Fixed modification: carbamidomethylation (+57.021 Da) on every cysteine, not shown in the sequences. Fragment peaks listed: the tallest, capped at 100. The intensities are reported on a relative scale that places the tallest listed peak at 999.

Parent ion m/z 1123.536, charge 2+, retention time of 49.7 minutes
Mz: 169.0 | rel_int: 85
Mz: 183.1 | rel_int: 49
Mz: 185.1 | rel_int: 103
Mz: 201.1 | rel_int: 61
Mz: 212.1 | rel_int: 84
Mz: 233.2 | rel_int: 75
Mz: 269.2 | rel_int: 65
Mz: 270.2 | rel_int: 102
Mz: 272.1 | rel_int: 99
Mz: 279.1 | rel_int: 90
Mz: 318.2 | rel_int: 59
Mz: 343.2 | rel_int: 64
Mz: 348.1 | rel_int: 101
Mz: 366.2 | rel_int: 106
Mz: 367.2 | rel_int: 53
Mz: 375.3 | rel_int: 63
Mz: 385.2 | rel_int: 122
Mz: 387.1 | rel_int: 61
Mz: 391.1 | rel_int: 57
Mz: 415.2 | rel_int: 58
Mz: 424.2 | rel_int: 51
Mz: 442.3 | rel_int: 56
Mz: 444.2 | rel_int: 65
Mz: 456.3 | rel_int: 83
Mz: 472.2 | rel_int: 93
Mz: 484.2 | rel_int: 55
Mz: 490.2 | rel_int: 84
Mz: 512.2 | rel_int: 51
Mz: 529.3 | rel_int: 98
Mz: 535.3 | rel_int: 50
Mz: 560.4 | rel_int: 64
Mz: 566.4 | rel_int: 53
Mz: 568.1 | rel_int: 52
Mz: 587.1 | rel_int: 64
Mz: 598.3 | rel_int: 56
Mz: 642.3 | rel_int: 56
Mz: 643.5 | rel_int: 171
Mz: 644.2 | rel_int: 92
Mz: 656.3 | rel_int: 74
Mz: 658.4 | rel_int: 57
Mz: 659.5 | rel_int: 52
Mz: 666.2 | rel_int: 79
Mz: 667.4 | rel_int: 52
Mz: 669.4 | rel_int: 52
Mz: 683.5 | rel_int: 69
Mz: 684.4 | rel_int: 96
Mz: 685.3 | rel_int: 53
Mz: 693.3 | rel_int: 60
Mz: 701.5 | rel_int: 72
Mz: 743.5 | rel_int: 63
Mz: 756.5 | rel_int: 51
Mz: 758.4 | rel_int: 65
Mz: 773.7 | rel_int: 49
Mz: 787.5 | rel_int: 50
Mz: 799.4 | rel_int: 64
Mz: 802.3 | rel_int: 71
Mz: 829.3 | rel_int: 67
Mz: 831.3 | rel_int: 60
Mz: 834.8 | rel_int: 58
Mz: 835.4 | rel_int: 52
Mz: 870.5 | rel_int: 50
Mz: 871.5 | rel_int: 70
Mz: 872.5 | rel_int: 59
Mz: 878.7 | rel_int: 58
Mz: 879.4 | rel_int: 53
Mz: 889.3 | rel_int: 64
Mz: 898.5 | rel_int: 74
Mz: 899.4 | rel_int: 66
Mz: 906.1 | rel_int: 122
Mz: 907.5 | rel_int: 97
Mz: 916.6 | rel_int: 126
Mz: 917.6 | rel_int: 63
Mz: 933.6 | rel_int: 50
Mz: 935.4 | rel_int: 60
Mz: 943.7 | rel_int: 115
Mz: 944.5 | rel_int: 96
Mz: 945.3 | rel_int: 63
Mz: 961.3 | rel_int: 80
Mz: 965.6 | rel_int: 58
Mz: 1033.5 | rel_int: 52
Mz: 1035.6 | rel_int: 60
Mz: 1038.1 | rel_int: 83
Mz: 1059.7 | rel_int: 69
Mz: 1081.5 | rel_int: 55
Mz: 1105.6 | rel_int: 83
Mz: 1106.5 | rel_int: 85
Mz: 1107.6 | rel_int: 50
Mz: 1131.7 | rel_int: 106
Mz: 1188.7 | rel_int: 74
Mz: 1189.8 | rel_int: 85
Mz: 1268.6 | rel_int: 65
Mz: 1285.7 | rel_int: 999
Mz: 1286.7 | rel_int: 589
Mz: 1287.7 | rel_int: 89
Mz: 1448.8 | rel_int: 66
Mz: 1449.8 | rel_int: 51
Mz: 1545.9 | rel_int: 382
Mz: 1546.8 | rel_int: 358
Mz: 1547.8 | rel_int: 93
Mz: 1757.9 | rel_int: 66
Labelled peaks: 272.1 = y2 | 343.2 = y3 | 456.3 = y4 | 642.3 = y6 | 743.5 = y7 | 1131.7 = y11 | 566.4 = y11 2+ | 1188.7 = y12 | 1285.7 = y13 | 643.5 = y13 2+ | 1448.8 = y14 | 1545.9 = y15 | 907.5 = y18 2+ | 270.2 = b3 | 490.2 = b5 | 701.5 = b7 | 961.3 = b9 | 415.2 = b4-H2O | 472.2 = b5-H2O | 683.5 = b7-H2O | 684.4 = b7-NH3 | 933.6 = a9 | 685.3 = b7-NH3 M+1 | 1286.7 = y13 M+1 | 1449.8 = y14 M+1 | 1546.8 = y15 M+1
Proposed sequence: DGPYGPNPYPGPGAYTGEIAPR
Match confidence: 99%
Molecular formula: C102H144N26O32
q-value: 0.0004
Source protein: Sperm-tail PG-rich repeat (Tb09.211.2450, Q38DR1)
Organism: Trypanosoma brucei
Measured neutral mass: 2245.057 Da

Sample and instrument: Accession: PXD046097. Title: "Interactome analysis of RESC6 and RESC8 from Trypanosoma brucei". The sample was taken from Trypanosoma brucei. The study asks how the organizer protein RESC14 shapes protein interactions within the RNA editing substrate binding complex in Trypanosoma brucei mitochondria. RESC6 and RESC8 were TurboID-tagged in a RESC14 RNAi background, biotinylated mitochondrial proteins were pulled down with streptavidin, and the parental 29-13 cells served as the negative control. Sample details: strain: procyclic form 29-13; material: mitochondrial extract; extract: streptavidin pulldown of biotinylated proteins; genotype: parental (no TurboID). For digestion, trypsin was used. Fragmentation was carried out by HCD, with Orbitrap Fusion Lumos as the instrument. Fragments were measured at unit resolution, so match them within 0.5 m/z.